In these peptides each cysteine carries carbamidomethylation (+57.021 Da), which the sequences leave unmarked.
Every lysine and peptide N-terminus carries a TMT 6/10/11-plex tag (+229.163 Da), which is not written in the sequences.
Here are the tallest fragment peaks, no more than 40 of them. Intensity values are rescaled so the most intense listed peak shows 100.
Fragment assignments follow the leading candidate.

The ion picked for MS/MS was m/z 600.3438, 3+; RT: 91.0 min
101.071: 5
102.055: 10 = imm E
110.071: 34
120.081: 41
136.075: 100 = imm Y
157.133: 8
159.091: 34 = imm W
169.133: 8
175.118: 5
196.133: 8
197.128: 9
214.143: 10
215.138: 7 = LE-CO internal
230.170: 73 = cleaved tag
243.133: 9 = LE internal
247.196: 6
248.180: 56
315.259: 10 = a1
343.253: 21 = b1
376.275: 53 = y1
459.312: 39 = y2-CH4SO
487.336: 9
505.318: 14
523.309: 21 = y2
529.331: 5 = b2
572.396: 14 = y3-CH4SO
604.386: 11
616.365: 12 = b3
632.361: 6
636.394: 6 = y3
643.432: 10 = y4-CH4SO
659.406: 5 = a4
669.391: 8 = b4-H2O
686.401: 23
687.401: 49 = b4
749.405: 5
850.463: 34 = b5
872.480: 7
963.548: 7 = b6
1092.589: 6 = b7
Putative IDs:
  IWSAYLEAIM[Oxidation]K - very high
Formula: C79[13C]8H137N15[15N]2O21S; Matched intensity: 67%; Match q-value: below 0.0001; Organism: Mus musculus; Neutral mass: 1798.010 Da; Order not fixed by the main ion series: none

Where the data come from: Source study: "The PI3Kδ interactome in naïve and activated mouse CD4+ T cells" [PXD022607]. The origin of the sample is Mus musculus. Conditions of this sample: material: CD4+ T cell blasts; extract: streptavidin affinity purification; mixed: p110δ-AviTag vs control pull-down, unstimulated vs TCR-stimulated. The sample was digested using trypsin. Acquisition details: instrument Q Exactive Plus, fragmentation HCD.